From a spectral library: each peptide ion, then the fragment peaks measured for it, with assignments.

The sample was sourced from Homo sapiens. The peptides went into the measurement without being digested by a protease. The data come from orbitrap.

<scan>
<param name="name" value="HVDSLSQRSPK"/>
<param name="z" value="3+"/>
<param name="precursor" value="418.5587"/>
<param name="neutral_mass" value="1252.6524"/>
<mz>110.072 112.088 113.072 118.123 129.103 131.082 136.076 143.118 147.113 149.024 159.077 167.034 171.113 187.108 199.218 200.139 209.140 218.150 230.150 237.135 259.165 305.182 311.146 353.184 358.209 360.541 371.240 390.237 390.271 391.245 399.898 401.229 405.720 406.230 439.194 457.277 483.268 551.281 558.325 569.294 580.318 679.386 691.385 697.388 702.387 798.436 808.489 902.506 939.490 939.582 968.541 1010.497 1017.531 1052.573 1079.621 1081.606 1096.638 1109.599 1116.600 1127.611 1166.637 1236.697 1253.800 1256.710</mz>
<abundance>0.246 0.043 0.058 0.048 1.000 0.111 0.163 0.046 0.197 0.694 0.086 0.089 0.040 0.049 0.041 0.035 0.096 0.050 0.068 0.055 0.213 0.096 0.034 0.035 0.063 0.036 0.036 0.041 0.086 0.351 0.034 0.036 0.042 0.207 0.077 0.095 0.114 0.039 0.049 0.469 0.104 0.045 0.038 0.091 0.069 0.183 0.102 0.109 0.098 0.097 0.241 0.090 0.171 0.058 0.121 0.082 0.294 0.168 0.118 0.222 0.043 0.292 0.105 0.353</abundance>
<assignment>"H immonium" "R-NH3 immonium" "" "" "y1-H2O" "" "" "" "y1" "" "" "" "" "" "" "" "a2" "" "" "b2" "" "" "" "" "" "" "" "" "" "" "" "" "" "" "b4" "" "" "" "" "" "" "" "" "" "y6" "" "" "y8" "" "" "" "b9" "y9" "" "" "" "" "" "y10" "" "" "" "" ""</assignment>
</scan>
Posterior probability: 0.99

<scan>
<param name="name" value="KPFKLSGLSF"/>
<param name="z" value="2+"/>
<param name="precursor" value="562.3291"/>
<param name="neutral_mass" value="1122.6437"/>
<mz>83.727 84.045 84.081 86.097 89.060 100.112 102.055 104.053 120.081 129.102 130.823 132.102 133.086 136.076 166.086 182.081 201.123 207.113 219.133 226.119 226.155 233.151 235.107 253.118 258.145 295.165 355.212 357.160 373.222 457.280 499.322 501.018 516.042 525.897 526.855 527.873 529.826 530.328 543.906 545.887 614.402 699.381 743.445 751.431 758.455 768.431 826.520 830.486 834.453 843.543 853.526 854.518 862.438 871.539 898.501 930.576 940.558 958.578 959.569 965.491 993.534 995.556 1105.628 1123.647</mz>
<abundance>0.099 0.056 0.794 0.596 0.044 0.167 0.051 0.159 0.285 0.684 0.063 0.122 0.042 0.218 0.431 0.073 0.090 0.056 0.055 0.057 0.107 0.048 0.040 0.394 0.051 0.092 0.047 0.053 0.065 0.043 0.040 0.279 0.401 0.088 0.067 0.137 0.241 0.376 0.252 0.073 0.047 0.054 0.178 0.050 0.054 0.059 0.053 0.076 0.150 0.150 0.057 0.047 0.043 0.294 0.098 0.195 0.110 0.194 0.045 0.101 0.376 0.418 0.195 1.000</abundance>
<assignment>"" "" "K-NH3 immonium" "L/I immonium" "" "" "" "" "F immonium" "" "" "" "" "" "y1" "" "" "" "" "" "b2" "" "y2-H2O" "y2" "int. LSG" "" "b3-H2O" "" "b3" "" "" "" "" "" "" "" "" "" "" "" "b5" "" "" "y7" "b7" "" "" "" "" "a8" "b8-H2O" "b8-NH3" "" "b8" "y8" "a9" "b9-H2O" "b9" "" "" "" "y9" "" "p"</assignment>
</scan>
Posterior probability: 0.99

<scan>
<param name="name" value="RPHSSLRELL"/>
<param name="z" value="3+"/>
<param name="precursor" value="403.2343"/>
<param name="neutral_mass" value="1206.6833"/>
<mz>83.714 84.081 86.097 87.045 88.076 89.060 100.112 104.053 110.072 120.081 127.128 129.102 130.827 132.102 133.086 136.076 169.086 183.101 185.081 195.113 225.098 229.166 254.161 347.037 347.230 363.225 369.191 373.208 378.727 390.253 391.221 391.561 417.739 468.261 478.251 519.324 530.331 539.776 573.299 605.087 643.414 686.381 706.058 730.446 784.440 799.465 805.553 807.360 817.478 827.463 887.490 915.483 936.524 945.491 954.535 963.510 1030.590 1048.602 1050.550 1058.581 1076.596 1107.677 1189.679 1207.712</mz>
<abundance>0.064 0.218 1.000 0.053 0.251 0.071 0.150 0.068 0.425 0.164 0.104 0.279 0.077 0.448 0.065 0.334 0.149 0.059 0.127 0.118 0.060 0.064 0.940 0.058 0.366 0.144 0.052 0.327 0.078 0.078 0.524 0.081 0.060 0.107 0.126 0.082 0.102 0.053 0.063 0.086 0.223 0.082 0.057 0.485 0.131 0.076 0.896 0.079 0.634 0.133 0.154 0.421 0.457 0.276 0.361 0.762 0.155 0.252 0.097 0.110 0.463 0.131 0.538 0.361</abundance>
<assignment>"" "" "L/I immonium" "" "" "" "" "" "H immonium" "" "" "" "" "y1" "" "" "" "" "" "" "int. HS" "" "b2" "" "" "a3" "" "b3-H2O" "" "" "b3" "" "b7++" "" "b4" "" "y4" "" "" "" "y5" "" "" "y6" "" "y7-H2O" "" "" "y7" "" "" "" "y8-H2O" "" "y8" "b8" "" "a9" "" "b9-H2O" "b9" "" "" ""</assignment>
</scan>
Posterior probability: 0.99